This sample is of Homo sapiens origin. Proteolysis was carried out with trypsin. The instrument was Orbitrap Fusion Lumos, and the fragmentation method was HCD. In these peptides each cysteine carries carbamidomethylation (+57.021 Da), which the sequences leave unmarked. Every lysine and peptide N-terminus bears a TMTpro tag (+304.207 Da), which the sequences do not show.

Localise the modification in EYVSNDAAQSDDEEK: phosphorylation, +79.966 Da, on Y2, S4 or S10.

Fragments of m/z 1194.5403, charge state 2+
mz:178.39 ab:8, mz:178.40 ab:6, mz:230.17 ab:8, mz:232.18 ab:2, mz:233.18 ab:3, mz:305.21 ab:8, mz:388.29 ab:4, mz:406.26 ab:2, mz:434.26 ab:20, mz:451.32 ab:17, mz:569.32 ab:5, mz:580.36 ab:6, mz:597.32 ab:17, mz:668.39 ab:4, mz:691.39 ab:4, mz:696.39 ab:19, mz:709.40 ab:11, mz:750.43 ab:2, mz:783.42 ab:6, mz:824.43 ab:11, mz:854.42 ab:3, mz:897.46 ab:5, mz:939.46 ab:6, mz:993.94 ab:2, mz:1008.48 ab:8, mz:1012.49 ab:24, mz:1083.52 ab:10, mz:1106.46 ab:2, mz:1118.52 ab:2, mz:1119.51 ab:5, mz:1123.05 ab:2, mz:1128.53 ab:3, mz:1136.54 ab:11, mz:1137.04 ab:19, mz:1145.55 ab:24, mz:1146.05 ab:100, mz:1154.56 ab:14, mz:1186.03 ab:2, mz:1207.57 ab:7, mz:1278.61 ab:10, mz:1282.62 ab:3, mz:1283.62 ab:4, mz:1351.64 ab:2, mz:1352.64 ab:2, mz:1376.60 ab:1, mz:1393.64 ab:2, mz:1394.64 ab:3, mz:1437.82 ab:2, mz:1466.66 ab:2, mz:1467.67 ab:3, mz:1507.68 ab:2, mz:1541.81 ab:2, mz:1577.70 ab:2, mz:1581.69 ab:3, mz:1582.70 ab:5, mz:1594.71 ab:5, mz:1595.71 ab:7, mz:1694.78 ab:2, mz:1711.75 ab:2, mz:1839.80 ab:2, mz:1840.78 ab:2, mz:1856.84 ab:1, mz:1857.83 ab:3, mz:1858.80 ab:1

ion(s): b4 at 783.42, b6 at 1012.49 and b7 at 1083.52 | fits: S10 | does not fit: S4. The modification must be on S10, not on Y2, to fit b2 at 597.32, b3 at 696.39 and b6 at 1012.49. So it is S10: EYVSNDAAQS[Phospho]DDEEK.

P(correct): 99%
Marked peaks: 305.21 [whole tag], 406.26 [a1], 434.26 [b1], 451.32 [y1], 569.32 [a2], 580.36 [y2], 597.32 [b2], 668.39 [a3], 691.39 [y3-H2O], 696.39 [b3], 709.40 [y3], 783.42 [b4], 824.43 [y4], 897.46 [b5], 939.46 [y5], 1008.48 [y6-H3PO4], 1012.49 [b6], 1083.52 [b7], 1106.46 [y6], 1145.55 [prec-H3PO4^2+], 1154.56 [b8], 1186.03 [prec-NH3^2+], 1207.57 [y8-H3PO4], 1278.61 [y9-H3PO4], 1282.62 [b9], 1283.62 [b9 isotope], 1351.64 [b10-H3PO4], 1352.64 [b10-H3PO4 isotope], 1393.64 [y10-H3PO4], 1394.64 [y10-H3PO4 isotope], 1466.66 [b11-H3PO4], 1467.67 [b11-H3PO4 isotope], 1507.68 [y11-H3PO4], 1581.69 [b12-H3PO4], 1594.71 [y12-H3PO4], 1595.71 [y12-H3PO4 isotope], 1856.84 [y14-H3PO4], 1857.83 [y14-H3PO4 isotope]